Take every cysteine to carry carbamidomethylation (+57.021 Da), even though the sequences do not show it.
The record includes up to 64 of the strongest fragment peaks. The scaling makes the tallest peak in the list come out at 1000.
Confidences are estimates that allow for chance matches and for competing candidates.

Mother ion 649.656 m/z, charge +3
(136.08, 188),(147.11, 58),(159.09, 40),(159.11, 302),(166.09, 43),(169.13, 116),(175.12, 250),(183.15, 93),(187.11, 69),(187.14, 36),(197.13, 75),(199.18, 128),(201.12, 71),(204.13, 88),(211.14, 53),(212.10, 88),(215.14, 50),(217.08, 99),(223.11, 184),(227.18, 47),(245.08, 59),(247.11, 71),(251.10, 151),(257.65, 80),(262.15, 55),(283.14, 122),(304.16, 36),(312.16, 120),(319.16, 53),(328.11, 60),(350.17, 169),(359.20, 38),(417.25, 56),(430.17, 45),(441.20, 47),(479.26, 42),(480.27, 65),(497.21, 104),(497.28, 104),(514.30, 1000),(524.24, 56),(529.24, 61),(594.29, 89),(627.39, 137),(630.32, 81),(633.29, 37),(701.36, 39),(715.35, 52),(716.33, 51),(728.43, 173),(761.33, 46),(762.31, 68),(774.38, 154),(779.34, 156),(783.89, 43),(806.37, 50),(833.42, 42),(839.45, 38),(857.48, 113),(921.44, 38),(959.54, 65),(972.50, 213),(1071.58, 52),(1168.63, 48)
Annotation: 514.30 [y4], 175.12 [y1], 972.50 [y8], 136.08 [Y immonium], 223.11 [a2], 728.43 [y6], 350.17 [b3], 779.34 [b7], 251.10 [b2], 627.39 [y5], 283.14 [int(PNA)], 312.16 [int(PVD)], 169.13 [int(PV-CO)], 857.48 [y7], 497.21 [b4], 497.28 [y4-NH3], 217.08 [int(DE-CO)], 183.15 [int(IP-CO)], 594.29 [int(PNAPVD)], 212.10 [int(PN)], 257.65 [y4++], 197.13 [int(PV)], 247.11 [int(VM(ox))], 762.31 [b7-NH3], 245.08 [int(DE)], 417.25 [y3], 211.14 [int(IP)], 715.35 [b7-CH4SO], 1071.58 [y9], 215.14 [int(TI)], 1168.63 [y10], 441.20 [int(PVDE)], 761.33 [b7-H2O], 430.17 [int(M(ox)PNA)], 479.26 [int(PNAPV)], 187.14 [int(TI-CO)], 304.16 [y2]
Proposed peptides:
1. SYVM(ox)PNAPVDETIPLER, probability 99%
Share of listed intensity explained: 71%
Bonds covered: 13 of 16
Measured neutral mass: 1945.946 Da

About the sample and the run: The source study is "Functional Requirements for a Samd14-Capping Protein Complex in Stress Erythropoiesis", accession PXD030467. Recorded for this sample: organism: Mus musculus; material: G1E-ΔEnh cells, anti-HA pulldown. Analysis was carried out on Q Exactive.